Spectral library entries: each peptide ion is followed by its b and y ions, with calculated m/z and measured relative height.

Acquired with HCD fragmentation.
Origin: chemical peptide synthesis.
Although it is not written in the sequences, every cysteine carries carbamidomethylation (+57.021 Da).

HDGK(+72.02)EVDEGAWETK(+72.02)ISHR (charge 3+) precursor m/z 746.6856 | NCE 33
175.1190 | 44% "y1"
253.0931 | 25% "b2"
312.1779 | 15% "y2"
320.1403 | 7% "b5(2+)"
356.7086 | 9% "y5(2+)"
399.2099 | 55% "y3"
407.2325 | 13% "y6(2+)"
427.1880 | 6% "b7(2+)"
471.7538 | 4% "y7(2+)"
491.7093 | 4% "b8(2+)"
510.2307 | 14% "b4"
512.2939 | 54% "y4"
520.2200 | 8% "b9(2+)"
555.7385 | 3% "b10(2+)"
564.7935 | 22% "y8(2+)"
639.2733 | 34% "b5"
648.7782 | 8% "b11(2+)"
693.3441 | 3% "y11(2+)"
712.4100 | 31% "y5"
738.3417 | 37% "b6"
813.4577 | 96% "y6"
853.3687 | 35% "b7"
942.5003 | 90% "y7"
982.4113 | 14% "b8"
993.4818 | 4% "y16(2+)"
1039.4327 | 43% "b9"
1050.9952 | 5% "y17(2+)"
1110.4698 | 100% "b10"
1128.5796 | 56% "y8"
1199.6167 | 9% "y9"
1256.6382 | 18% "y10"
1296.5491 | 13% "b11"
1385.6808 | 5% "y11"
1425.5917 | 8% "b12"
1500.7078 | 6% "y12"
1526.6394 | 8% "b13"

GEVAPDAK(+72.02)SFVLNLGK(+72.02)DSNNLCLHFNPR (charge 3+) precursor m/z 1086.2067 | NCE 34
175.1190 | 80% "y1"
187.0713 | 74% "b2"
272.1717 | 49% "y2"
286.1397 | 100% "b3"
386.2146 | 14% "y3"
533.2831 | 29% "y4"
670.3420 | 43% "y5"
783.4260 | 17% "y6"
1074.5103 | 15% "b10"

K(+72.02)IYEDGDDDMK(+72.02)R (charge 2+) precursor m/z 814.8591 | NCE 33
175.1190 | 19% "y1"
314.2074 | 24% "b2"
375.2350 | 3% "y2"
477.2708 | 10% "b3"
506.2755 | 15% "y3"
606.3134 | 2% "b4"
621.3025 | 14% "y4"
736.3294 | 15% "y5"
851.3564 | 3% "y6"
908.3778 | 41% "y7"
1023.4048 | 31% "y8"
1152.4474 | 29% "y9"
1315.5107 | 100% "y10"
1428.5947 | 9% "y11"

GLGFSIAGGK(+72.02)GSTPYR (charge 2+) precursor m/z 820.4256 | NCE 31
171.1128 | 24% "b2"
175.1190 | 17% "y1"
228.1343 | 28% "b3"
338.1823 | 2% "y2"
435.2350 | 22% "y3"
462.2347 | 22% "b5"
469.2405 | 2% "y8(2+)"
497.7513 | 2% "y9(2+)"
533.2698 | 23% "y10(2+)"
536.2827 | 15% "y4"
623.3148 | 9% "y5"
646.3559 | 1% "b7"
680.3362 | 29% "y6"
880.4523 | 9% "y7"
937.4738 | 21% "y8"
994.4952 | 95% "y9"
1065.5323 | 100% "y10"
1104.5684 | 7% "b12"
1178.6165 | 30% "y11"
1265.6484 | 44% "y12"
1469.7383 | 1% "y14"